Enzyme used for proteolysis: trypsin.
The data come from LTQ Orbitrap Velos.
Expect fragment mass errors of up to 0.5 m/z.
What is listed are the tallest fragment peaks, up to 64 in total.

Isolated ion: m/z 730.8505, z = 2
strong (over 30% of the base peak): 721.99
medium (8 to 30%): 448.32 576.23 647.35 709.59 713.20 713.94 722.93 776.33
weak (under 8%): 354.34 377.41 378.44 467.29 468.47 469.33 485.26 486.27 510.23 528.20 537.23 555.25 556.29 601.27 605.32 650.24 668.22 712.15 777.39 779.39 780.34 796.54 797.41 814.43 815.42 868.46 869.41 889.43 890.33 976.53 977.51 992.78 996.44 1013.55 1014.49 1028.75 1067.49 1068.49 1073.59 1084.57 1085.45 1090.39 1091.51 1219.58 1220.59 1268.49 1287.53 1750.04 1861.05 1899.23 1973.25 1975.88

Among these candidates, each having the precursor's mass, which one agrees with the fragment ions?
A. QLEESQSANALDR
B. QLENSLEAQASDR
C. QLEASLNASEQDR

The answer is B, QLENSLEAQASDR. The b and y ions that match come to 2 for A, 13 for B and 3 for C.

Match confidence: confident, 99%
Annotated peaks:
m/z 448.32: y4
m/z 467.29: b4-H2O
m/z 485.26: b4
m/z 555.25: b5-NH3
m/z 556.29: b5-NH3 M+1
m/z 576.23: y5
m/z 601.27: y11-H2O^2
m/z 647.35: y6
m/z 668.22: b6-NH3
m/z 721.99: precursor-H2O^2
m/z 776.33: y7
m/z 777.39: y7 M+1
m/z 796.54: b7-H2O
m/z 797.41: b7-NH3
m/z 814.43: b7
m/z 868.46: b8-NH3
m/z 869.41: b8-NH3 M+1
m/z 889.43: y8
m/z 890.33: y8 M+1
m/z 976.53: y9
m/z 977.51: y9 M+1
m/z 996.44: b9-NH3
m/z 1013.55: b9
m/z 1067.49: b10-NH3
m/z 1068.49: b10-NH3 M+1
m/z 1084.57: b10
m/z 1219.58: y11
m/z 1220.59: y11 M+1